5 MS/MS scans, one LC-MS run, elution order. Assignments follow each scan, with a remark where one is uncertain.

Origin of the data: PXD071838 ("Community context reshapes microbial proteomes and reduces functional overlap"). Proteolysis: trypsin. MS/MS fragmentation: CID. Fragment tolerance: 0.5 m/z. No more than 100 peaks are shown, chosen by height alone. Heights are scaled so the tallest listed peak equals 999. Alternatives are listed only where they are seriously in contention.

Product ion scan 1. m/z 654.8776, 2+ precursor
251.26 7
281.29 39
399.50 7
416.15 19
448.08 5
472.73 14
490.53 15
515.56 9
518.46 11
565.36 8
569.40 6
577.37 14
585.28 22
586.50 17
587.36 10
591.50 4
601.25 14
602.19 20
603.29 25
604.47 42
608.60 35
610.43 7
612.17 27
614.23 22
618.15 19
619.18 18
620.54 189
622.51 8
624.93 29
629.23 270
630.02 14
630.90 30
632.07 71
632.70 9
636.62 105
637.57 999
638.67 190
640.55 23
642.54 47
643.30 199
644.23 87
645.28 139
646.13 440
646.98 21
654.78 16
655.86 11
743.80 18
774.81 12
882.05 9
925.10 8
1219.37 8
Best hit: no confident match

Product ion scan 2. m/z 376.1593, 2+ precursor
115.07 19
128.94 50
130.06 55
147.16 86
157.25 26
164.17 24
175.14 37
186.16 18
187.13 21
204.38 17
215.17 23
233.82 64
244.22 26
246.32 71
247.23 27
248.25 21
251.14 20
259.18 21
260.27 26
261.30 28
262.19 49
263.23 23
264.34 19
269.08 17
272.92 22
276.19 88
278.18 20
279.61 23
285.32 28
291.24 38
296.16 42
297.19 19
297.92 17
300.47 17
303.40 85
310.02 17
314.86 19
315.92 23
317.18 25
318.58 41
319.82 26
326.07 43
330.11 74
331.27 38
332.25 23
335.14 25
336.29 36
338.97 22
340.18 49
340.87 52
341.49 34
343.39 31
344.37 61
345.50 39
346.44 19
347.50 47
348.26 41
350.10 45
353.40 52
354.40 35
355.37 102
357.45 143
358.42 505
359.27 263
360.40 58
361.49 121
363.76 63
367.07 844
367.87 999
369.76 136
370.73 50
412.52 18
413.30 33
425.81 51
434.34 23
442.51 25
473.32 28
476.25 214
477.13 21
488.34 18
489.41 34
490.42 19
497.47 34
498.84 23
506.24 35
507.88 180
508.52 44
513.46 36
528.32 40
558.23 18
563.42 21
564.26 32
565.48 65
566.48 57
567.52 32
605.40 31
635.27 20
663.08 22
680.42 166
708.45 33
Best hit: no peptide assigned

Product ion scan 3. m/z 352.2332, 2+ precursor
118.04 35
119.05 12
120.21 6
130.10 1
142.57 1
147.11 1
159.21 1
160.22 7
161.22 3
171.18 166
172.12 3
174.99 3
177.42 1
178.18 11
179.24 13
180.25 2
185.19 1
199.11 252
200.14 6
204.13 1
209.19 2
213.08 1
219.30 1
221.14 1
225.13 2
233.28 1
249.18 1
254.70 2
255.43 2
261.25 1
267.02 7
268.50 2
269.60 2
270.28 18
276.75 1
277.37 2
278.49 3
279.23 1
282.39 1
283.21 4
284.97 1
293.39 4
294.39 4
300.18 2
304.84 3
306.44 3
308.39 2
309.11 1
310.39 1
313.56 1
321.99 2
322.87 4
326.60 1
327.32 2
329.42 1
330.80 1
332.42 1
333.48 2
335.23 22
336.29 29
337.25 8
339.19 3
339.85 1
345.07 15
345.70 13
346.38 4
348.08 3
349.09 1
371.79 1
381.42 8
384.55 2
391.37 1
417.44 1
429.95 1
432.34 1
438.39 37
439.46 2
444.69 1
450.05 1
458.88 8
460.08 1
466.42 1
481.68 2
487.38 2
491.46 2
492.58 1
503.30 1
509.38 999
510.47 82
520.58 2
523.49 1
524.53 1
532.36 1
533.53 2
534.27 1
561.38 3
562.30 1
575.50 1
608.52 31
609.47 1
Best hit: not identified

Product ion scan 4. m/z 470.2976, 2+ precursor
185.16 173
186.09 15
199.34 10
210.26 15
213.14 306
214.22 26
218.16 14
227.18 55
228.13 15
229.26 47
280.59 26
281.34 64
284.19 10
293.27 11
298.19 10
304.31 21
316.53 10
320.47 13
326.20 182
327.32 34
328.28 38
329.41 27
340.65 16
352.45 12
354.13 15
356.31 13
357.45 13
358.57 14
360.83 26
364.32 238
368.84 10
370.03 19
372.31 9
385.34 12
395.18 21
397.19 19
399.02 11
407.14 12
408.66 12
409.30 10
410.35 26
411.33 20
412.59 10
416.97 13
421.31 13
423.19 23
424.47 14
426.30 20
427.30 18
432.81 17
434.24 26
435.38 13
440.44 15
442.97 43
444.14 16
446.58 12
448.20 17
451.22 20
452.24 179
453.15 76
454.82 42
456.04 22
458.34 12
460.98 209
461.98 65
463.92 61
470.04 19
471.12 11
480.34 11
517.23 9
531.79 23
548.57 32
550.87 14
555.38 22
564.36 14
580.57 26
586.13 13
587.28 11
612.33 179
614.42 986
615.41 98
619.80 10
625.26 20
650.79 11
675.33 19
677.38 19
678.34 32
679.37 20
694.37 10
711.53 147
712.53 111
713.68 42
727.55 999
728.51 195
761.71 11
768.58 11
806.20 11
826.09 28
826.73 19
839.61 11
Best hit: none found

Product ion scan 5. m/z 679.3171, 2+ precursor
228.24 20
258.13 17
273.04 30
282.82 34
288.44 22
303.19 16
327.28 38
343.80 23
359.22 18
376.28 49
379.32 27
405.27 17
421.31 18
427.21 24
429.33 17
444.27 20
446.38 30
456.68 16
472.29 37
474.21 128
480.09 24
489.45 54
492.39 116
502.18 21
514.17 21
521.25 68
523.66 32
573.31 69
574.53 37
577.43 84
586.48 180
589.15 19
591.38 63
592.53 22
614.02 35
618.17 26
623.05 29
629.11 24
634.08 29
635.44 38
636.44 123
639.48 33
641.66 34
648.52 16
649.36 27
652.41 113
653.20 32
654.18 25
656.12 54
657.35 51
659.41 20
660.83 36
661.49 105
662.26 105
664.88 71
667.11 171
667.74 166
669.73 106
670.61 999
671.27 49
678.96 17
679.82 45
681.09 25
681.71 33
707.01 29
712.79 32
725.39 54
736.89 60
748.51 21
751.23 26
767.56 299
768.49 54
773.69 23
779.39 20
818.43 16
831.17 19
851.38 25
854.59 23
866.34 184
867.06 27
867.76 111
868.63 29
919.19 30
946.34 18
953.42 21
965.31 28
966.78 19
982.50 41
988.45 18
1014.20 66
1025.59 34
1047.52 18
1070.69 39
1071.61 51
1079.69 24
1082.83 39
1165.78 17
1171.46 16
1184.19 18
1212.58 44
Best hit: ADTGFVDYINDK - 0.95
Calculated monoisotopic mass: 1356.6198 Da
Precursor error: -0.1 ppm
Protein's organism: Butyrivibrio fibrisolvens
Stretches of unproven order: A1-D2, G4-F5, N10-K12
Peak annotations:
- 376.28: y3
- 489.45: y4
- 652.41: y5
- 767.56: y6
- 866.34: y7
- 1070.69: y9
- 586.48: y10++
- 288.44: b3
- 492.39: b5
- 591.38: b6
- 982.50: b9
- 577.43: y10-H2O++
- 327.28: b4-H2O
- 474.21: b5-H2O
- 573.31: b6-H2O
- 851.38: b8-H2O
- 670.61: p-H2O++
- 592.53: b6 isotope
- 768.49: y6 isotope